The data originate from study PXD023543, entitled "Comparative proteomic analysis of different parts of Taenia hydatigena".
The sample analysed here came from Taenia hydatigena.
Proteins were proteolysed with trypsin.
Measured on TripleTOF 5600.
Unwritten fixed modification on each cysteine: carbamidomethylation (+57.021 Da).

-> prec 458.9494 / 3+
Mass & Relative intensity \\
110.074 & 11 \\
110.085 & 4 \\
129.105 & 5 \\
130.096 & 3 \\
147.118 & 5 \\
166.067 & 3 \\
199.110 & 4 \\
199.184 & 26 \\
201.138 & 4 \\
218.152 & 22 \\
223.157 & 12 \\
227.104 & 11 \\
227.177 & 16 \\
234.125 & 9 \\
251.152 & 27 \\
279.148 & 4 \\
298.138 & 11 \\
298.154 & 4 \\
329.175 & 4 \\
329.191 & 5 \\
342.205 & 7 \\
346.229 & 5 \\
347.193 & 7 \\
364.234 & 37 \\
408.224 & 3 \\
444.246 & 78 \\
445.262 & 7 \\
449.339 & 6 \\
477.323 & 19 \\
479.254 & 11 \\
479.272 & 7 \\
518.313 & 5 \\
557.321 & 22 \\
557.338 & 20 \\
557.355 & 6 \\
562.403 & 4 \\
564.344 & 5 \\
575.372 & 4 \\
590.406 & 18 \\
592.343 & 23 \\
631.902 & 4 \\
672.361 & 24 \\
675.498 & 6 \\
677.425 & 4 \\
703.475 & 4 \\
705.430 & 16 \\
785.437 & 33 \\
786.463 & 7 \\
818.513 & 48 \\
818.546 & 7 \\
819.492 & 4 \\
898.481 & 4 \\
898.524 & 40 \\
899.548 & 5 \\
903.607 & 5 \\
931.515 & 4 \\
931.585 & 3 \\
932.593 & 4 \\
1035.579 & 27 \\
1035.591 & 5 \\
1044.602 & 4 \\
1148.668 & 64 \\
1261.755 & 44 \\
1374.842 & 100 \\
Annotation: {"218.152": "y2", "347.193": "y3", "444.246": "y4", "557.338": "y5", "672.361": "y6", "785.437": "y7", "898.524": "y8", "1035.579": "y9", "1148.668": "y10", "1261.755": "y11", "227.177": "b2", "477.323": "b4", "590.406": "b5", "703.475": "b6", "818.513": "b7", "931.585": "b8", "199.184": "a2", "675.498": "a6", "903.607": "a8", "1374.842": "precursor", "199.110": "PE-28 internal", "223.157": "LH-28 internal", "227.104": "PE internal", "251.152": "LH internal", "298.138": "PEA internal", "342.205": "LLD internal", "364.234": "ILH internal", "110.074": "H immonium"}
Shortlist:
1. IILHLLDIPEAK: 0.99
PTMs: none
Calculated monoisotopic mass: 1373.8282 Da
Error: -1.4 ppm
Intensity explained: 76%
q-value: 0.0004
Neutral mass: 1373.826 Da
Stretches of unproven order: A11-K12